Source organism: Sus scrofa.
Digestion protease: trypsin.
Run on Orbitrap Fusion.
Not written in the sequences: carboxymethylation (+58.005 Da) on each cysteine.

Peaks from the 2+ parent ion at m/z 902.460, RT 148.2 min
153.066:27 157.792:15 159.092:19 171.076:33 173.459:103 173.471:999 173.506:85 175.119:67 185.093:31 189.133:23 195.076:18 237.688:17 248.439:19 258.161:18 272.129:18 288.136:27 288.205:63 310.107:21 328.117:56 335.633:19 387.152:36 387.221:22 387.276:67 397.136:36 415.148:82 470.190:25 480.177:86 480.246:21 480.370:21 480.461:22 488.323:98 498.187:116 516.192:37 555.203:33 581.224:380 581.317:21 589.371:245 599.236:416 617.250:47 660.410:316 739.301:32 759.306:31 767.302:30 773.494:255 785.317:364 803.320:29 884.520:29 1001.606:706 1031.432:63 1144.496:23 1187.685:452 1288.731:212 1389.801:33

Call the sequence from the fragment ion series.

Precursor m/z 902.460, charge 2+, neutral mass 1802.905 Da.

y series, read from the C-terminus, starting from water plus a proton (19.018):
y1 175.119: +156.101 = R
y2 288.205: +113.086 = L/I
y3 387.276: +99.071 = V
y4 488.323: +101.047 = T
y5 589.371: +101.048 = T
y6 660.410: +71.039 = A
y7 773.494: +113.084 = L/I
y9 1001.606: +228.112 = a gap that may be D + L/I, or E + V, or M + P (this step gives no order)
y10 1187.685: +186.079 = W
y11 1288.731: +101.046 = T
Going from the last y ion to the whole peptide (MH+): 515.18 = an unread stretch

Reading from the N-terminal end, the b series starts at a proton (1.007):
b(n) 328.117: +327.110 = an unread stretch
b(n) 415.148: +87.031 = S
b(n) 516.192: +101.044 = T
b(n) 617.250: +101.058 = T
b(n) 803.320: +186.070 = W
b(n) 1031.432: +228.112 = a gap that may be D + L/I, or E + V, or M + P (this step gives no order)

Result: [327.110 Da]STTW[228.112 Da]LATTVLR, incomplete where a mass is shown. L stands for leucine or isoleucine, which have the same mass.

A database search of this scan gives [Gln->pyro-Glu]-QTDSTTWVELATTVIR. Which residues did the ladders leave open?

327.110 = [Gln->pyro-Glu]-QTD (calculated 327.107)
228.112 = VE (calculated 228.111)
The whole peptide comes to 1802.905 Da, against 1802.905 measured.

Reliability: 0.99
Fragment matches:
m/z 1001.61: y9
m/z 1187.69: y10
m/z 599.24: b6-H2O
m/z 785.32: b7-H2O
m/z 660.41: y6
m/z 773.49: y7
m/z 589.37: y5
m/z 1288.73: y11
m/z 498.19: b5-H2O
m/z 488.32: y4
m/z 415.15: b4
m/z 175.12: y1
m/z 387.28: y3
m/z 288.21: y2
m/z 1031.43: b9
m/z 328.12: b3
m/z 617.25: b6
m/z 516.19: b5
m/z 387.15: a4
m/z 397.14: b4-H2O
m/z 1389.80: y12
m/z 185.09: a2
m/z 803.32: b7
m/z 884.52: y8-H2O
m/z 288.14: internal-TW
m/z 310.11: b3-H2O
m/z 159.09: Imm-W
m/z 195.08: b2-H2O